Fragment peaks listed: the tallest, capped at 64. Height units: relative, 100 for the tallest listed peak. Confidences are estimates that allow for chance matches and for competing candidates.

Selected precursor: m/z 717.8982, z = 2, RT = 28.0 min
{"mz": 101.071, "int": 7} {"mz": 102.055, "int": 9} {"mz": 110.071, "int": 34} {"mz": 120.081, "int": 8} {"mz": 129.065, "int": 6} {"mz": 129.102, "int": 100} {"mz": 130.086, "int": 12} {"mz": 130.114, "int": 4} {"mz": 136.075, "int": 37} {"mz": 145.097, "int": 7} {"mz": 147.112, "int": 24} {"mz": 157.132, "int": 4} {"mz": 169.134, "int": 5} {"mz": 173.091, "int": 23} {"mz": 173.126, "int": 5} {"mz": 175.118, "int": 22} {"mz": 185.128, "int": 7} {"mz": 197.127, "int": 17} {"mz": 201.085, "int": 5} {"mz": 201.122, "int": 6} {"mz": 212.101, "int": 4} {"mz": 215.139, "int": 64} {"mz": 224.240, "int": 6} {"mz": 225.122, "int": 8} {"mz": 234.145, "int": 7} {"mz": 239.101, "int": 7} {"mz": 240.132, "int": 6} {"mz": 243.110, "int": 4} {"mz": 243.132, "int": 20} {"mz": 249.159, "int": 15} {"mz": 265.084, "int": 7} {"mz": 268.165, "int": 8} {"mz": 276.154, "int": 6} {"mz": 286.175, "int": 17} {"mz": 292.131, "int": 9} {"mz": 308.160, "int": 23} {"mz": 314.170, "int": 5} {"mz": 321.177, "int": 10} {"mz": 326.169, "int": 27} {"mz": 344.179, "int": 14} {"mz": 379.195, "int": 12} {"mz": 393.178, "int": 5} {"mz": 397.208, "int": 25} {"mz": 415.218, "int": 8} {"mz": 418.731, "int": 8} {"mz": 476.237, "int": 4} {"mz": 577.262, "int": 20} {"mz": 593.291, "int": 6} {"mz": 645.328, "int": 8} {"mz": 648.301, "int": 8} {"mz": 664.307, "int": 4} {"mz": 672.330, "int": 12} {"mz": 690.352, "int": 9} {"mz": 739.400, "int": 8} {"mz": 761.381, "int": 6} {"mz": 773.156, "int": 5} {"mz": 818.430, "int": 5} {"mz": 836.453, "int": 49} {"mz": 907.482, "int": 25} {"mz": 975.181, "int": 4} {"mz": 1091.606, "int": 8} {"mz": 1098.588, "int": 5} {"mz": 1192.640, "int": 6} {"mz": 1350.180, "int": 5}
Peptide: EITALAPSTM[+31.9898]KIK (85%); or anything else (15%)
Modified residues: dioxidation on M10
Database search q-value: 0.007
Matched peaks:
129.10  y1-H2O
215.14  a2
836.45  y7
326.17  b3-H2O
397.21  b4-H2O
907.48  y8
147.11  y1
577.26  internal PSTM[+31.9898]K
243.13  b2
286.18  internal ITA
344.18  b3
130.09  y1-NH3
102.06  a1
225.12  b2-H2O
415.22  b4
1091.61  y10
418.73  y7^2+
739.40  y6
268.17  internal ITA-H2O
1192.64  y11
818.43  y7-H2O
393.18  internal TM[+31.9898]K

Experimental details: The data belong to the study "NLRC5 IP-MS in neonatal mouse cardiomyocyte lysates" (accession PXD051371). Species of origin: Mus musculus. Enzyme: trypsin. Tandem mass spectra were obtained on Q Exactive HF by means of HCD fragmentation.